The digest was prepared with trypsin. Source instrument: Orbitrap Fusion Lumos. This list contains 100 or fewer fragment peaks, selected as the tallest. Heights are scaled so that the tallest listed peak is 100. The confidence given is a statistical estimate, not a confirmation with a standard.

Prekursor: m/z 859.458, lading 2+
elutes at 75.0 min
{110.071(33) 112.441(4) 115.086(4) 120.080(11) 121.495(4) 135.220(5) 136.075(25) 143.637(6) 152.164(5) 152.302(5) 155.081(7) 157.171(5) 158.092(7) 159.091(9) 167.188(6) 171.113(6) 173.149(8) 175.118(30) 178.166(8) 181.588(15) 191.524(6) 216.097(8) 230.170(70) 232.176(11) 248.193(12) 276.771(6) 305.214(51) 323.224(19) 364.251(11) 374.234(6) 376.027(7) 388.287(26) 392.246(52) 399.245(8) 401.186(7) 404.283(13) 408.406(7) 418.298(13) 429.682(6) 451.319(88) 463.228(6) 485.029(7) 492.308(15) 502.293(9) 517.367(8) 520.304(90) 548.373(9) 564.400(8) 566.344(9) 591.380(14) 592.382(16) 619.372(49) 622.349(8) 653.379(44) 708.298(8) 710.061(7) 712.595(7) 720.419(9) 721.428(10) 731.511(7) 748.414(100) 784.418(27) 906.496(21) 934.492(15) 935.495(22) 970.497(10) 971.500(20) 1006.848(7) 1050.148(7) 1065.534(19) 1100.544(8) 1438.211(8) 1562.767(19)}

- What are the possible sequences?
  (tmtpro)-SQVEWMSDK(tmtpro)
P(correct): 99%

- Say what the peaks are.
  {"159.091": "imm W", "305.214": "intact tag", "364.251": "a1", "392.246": "b1", "451.319": "y1", "492.308": "a2", "502.293": "b2-H2O", "520.304": "b2", "566.344": "y2", "591.380": "a3", "619.372": "b3", "653.379": "y3", "720.419": "a4", "748.414": "b4", "784.418": "y4", "906.496": "a5", "934.492": "b5", "970.497": "y5", "1065.534": "b6"}

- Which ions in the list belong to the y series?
  y1, y2, y3, y4 and y5.

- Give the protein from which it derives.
  Cleavage and polyadenylation specificity factor subunit 2 (Cpsf2, O35218), residues 282 to 290.

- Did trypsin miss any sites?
  None present.